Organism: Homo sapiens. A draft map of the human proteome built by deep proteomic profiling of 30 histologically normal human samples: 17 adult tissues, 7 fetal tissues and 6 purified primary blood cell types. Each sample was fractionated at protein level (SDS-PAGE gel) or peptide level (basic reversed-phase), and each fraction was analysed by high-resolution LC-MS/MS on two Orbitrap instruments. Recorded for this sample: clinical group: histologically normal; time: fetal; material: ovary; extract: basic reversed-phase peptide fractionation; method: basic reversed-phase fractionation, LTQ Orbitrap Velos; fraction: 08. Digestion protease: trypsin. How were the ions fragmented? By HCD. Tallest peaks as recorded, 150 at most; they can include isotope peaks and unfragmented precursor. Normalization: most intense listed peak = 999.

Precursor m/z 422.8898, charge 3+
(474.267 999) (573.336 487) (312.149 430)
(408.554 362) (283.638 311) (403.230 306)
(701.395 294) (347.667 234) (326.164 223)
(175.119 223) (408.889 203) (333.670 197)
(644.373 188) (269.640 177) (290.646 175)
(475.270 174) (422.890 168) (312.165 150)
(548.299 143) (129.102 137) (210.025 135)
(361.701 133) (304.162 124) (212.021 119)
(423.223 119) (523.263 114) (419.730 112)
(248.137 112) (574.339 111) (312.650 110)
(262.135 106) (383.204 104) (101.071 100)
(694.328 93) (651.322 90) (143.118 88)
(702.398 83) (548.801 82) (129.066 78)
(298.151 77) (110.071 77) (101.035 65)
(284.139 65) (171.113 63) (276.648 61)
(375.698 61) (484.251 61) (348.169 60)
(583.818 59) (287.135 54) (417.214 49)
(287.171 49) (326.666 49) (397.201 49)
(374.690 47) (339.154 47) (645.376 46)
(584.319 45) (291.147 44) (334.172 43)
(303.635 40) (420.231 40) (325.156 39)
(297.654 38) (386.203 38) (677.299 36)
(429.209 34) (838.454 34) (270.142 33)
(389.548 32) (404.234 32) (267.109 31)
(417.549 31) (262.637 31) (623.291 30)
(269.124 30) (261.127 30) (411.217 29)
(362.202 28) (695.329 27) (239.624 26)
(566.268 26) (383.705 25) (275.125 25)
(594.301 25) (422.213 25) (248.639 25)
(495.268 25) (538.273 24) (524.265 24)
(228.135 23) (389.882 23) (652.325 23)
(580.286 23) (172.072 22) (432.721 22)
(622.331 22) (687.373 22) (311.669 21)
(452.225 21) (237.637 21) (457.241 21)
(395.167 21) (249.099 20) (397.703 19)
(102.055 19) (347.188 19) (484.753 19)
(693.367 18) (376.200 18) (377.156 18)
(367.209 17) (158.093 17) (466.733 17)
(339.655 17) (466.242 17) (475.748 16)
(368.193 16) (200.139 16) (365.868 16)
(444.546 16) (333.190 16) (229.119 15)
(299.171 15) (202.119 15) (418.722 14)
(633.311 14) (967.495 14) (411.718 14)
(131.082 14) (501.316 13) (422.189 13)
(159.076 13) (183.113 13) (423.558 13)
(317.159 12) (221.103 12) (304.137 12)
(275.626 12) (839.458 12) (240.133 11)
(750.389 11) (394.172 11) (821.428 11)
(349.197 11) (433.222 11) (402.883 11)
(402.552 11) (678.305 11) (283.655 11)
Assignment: [Carbamyl]-GAKEHGAVAVER, 99%
Chemical formula: C52H87N19O18 | Calculated monoisotopic mass: 1265.6476 Da | Precursor mass error: -0.1 ppm | Explained intensity: 64%
Marked peaks: 101.04: b(1), 101.07: GA-CO internal, 102.06: Imm-E, 110.07: Imm-H, 129.07: GA internal, 143.12: AV-CO internal, 158.09: y(1)-NH3, 171.11: AV internal, 172.07: b(2), 175.12: y(1), 200.14: AK internal, 202.12: y(3)++, 228.14: GAV internal, 229.12: VE internal, 237.64: y(4)++, 249.10: EH-H2O internal, 267.11: EH internal, 275.13: b(5)-NH3++, 275.63: b(5)-NH3++ 13C, 283.64: b(5)++, 284.14: b(5)++ 13C, 287.14: y(2)-NH3, 287.17: y(5)++, 299.17: GAVA internal, 303.64: b(6)-NH3++, 304.14: b(6)-NH3++ 13C, 304.16: y(2), 312.15: b(6)++, 312.65: b(6)++ 13C, 339.15: b(7)-NH3++, 339.66: b(7)-NH3++ 13C, 347.67: b(7)++, 348.17: b(7)++ 13C, 365.87: y(10)+++, 386.20: y(3)-NH3, 389.55: y(11)+++, 389.88: y(11)+++ 13C, 395.17: EHGA internal, 397.20: b(8)++, 397.70: b(8)++ 13C, 403.23: y(3), 404.23: y(3) 13C, 411.22: y(8)-NH3++, 411.72: y(8)-NH3++ 13C, 417.21: prec-NH3+++, 417.55: prec-NH3+++ 13C, 419.73: y(8)++, 420.23: y(8)++ 13C, 422.89: prec+++, 423.22: prec+++ 13C, 423.56: prec+++ 13C2, 429.21: b(4), 432.72: b(9)++, 433.22: b(9)++ 13C, 452.23: KEHG internal, 457.24: y(4)-NH3, 466.24: AKEH internal, 474.27: y(4), 475.27: y(4) 13C, 484.25: y(9)++, 484.75: y(9)++ 13C, 538.27: a(5), 548.30: y(10)++, 548.80: y(10)++ 13C, 566.27: b(5), 573.34: y(5), 574.34: y(5) 13C, 583.82: y(11)++, 584.32: y(11)++ 13C, 623.29: b(6), 644.37: y(6), 645.38: y(6) 13C, 677.30: b(7)-NH3, 678.31: b(7)-NH3 13C, 694.33: b(7), 695.33: b(7) 13C, 701.40: y(7), 702.40: y(7) 13C, 821.43: y(8)-NH3, 838.45: y(8), 839.46: y(8) 13C, 967.50: y(9)